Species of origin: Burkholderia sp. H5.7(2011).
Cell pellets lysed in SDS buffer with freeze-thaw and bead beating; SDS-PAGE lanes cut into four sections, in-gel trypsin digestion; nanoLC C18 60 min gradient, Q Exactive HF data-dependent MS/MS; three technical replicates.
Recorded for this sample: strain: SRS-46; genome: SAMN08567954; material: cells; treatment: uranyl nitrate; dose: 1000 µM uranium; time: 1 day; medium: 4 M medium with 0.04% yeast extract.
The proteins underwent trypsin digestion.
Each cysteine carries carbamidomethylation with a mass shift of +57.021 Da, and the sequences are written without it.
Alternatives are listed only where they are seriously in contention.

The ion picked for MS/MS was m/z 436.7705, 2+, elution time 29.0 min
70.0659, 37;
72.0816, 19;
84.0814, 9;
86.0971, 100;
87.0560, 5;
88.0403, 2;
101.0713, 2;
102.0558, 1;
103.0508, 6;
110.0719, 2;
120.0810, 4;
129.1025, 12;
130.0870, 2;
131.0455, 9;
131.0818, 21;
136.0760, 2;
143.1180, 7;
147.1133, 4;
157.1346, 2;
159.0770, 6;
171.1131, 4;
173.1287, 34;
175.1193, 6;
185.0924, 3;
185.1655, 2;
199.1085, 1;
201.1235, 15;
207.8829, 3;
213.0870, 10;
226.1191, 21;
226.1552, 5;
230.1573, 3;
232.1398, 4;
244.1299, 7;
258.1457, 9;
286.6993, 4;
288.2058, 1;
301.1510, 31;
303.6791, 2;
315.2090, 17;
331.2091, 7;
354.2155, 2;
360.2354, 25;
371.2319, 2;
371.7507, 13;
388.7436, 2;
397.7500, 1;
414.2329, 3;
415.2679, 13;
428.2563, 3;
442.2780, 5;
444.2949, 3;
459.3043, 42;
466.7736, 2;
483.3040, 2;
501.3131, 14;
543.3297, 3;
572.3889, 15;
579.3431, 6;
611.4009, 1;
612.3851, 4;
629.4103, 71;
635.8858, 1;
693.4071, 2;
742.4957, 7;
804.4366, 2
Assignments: immonium V (72.0816); immonium K-NH3 (84.0814); immonium L/I (86.0971); a1 (103.0508); y1-H2O (129.1025); y1-NH3 (130.0870); b1 (131.0455); internal LG-CO (143.1180); y1 (147.1133); internal LG (171.1131); b2-H2O (226.1191); y4 2+ (230.1573); b2 (244.1299); y5 2+ (286.6993); b3 (301.1510); y6 2+ (315.2090); y3 (360.2354); y7 2+ (371.7507); b4 (414.2329); prec-NH3 2+ (428.2563); y4-NH3 (442.2780); y4 (459.3043); y5 (572.3889); y6-NH3 (612.3851); y6 (629.4103); y7 (742.4957)
Peptide: [+43.0058]-SLGLVGRK (0.90)
Molecular formula: C37H69N13O11 | Error: +2.9 ppm | Matched intensity: 64% | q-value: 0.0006 | Order not fixed by the main ion series: G6-R7